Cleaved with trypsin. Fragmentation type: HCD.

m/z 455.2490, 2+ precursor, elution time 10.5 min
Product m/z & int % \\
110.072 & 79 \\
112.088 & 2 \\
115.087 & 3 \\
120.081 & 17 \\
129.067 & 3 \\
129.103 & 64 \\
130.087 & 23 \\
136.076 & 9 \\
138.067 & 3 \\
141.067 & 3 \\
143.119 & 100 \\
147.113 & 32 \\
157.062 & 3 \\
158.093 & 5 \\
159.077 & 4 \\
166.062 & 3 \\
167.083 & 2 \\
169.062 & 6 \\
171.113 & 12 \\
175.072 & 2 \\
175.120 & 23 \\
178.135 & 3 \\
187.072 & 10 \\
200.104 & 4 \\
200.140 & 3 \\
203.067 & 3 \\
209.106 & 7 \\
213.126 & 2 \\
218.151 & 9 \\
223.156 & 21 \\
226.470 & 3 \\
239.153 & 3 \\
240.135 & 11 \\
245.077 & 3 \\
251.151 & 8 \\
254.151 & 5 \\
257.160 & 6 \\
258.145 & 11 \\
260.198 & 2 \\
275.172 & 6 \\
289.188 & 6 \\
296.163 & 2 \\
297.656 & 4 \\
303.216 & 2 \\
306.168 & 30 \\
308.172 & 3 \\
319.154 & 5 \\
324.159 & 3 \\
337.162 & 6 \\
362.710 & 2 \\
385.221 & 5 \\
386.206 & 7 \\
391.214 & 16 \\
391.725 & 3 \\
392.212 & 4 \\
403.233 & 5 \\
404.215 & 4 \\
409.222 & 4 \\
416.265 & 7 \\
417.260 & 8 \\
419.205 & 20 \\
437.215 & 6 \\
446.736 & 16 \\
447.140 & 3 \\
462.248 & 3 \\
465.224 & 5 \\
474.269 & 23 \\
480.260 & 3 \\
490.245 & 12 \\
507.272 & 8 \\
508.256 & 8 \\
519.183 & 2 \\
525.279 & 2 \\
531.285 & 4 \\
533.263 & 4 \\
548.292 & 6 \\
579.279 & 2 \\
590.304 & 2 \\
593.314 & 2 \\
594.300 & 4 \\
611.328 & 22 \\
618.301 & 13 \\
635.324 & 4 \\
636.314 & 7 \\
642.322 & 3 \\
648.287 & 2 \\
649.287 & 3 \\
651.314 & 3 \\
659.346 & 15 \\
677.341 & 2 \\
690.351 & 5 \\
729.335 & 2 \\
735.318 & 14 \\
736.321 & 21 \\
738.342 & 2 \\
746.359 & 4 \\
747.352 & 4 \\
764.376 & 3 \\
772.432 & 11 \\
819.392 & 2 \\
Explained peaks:
y1	175.120
y4	531.285
y6	659.346
y7	772.432
b2	251.151
b3	308.172
b5	508.256
y1-NH3	158.093
y3-NH3	385.221
y6-NH3	642.322
b5-H2O	490.245
a2	223.156
a5	480.260
parent-NH3 2+	446.736
H immonium	110.072
R-NH3 immonium	112.088
Putative peptide: HLGAELNR (0.70); alternatively HIQDLQR (0.05); alternatively none of these (0.25)
The evidence is split between these peptides.
Likely also present: EGIHAQQK (2+, m/z 455.74): y1 147.113, b2 187.072, y2 275.172, y3 403.233, b4 437.215, y4 474.269, y5 611.328, b6 636.314